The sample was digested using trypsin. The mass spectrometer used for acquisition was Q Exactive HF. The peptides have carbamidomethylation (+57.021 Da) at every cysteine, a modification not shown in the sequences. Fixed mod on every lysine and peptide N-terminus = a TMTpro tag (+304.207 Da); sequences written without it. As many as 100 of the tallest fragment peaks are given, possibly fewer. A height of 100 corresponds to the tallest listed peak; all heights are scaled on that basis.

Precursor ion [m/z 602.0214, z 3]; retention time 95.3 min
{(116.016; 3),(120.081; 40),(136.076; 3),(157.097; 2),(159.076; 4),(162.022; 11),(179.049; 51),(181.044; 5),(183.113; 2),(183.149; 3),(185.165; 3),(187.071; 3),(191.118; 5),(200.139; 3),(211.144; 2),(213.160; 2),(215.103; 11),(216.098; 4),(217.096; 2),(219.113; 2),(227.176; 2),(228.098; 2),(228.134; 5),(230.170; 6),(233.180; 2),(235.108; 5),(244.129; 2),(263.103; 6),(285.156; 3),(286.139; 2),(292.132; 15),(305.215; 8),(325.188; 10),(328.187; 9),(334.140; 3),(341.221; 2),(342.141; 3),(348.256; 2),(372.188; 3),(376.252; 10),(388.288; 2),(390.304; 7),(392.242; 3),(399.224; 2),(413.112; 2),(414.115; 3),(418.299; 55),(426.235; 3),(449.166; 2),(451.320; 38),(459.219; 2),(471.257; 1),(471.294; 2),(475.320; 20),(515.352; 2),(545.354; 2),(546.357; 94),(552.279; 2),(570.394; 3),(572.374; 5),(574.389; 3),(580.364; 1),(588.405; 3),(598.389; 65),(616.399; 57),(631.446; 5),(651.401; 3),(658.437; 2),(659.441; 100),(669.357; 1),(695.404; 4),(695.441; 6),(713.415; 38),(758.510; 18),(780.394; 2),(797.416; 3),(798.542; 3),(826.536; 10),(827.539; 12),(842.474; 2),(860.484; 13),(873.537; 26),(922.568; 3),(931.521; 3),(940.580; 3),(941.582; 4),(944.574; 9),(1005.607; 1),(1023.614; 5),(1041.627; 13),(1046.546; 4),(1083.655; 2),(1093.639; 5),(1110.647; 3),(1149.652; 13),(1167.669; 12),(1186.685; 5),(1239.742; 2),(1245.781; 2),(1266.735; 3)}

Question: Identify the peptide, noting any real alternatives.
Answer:
* AVALVDAFDFK 0.99

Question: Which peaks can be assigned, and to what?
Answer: 120.08: immonium F | 159.08: internal DA-CO | 185.17: internal LV-CO | 187.07: internal DA | 191.12: internal AF-CO | 213.16: internal LV | 215.10: internal VD | 219.11: internal AF | 235.11: internal FD-CO | 263.10: internal FD | 286.14: internal VDA | 305.22: tag ion | 328.19: internal LVD | 334.14: internal DAF | 348.26: a1 | 376.25: b1 | 399.22: internal ALVD | 449.17: internal DAFD | 451.32: y1 | 475.32: b2 | 546.36: b3 | 598.39: y2 | 631.45: a4 | 659.44: b4 | 695.40: y3-H2O | 713.42: y3 | 758.51: b5 | 842.47: y4-H2O | 860.48: y4 | 873.54: b6 | 931.52: y5 | 944.57: b7 | 1046.55: y6

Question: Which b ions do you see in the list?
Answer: b1, b2, b3, b4, b5, b6 and b7.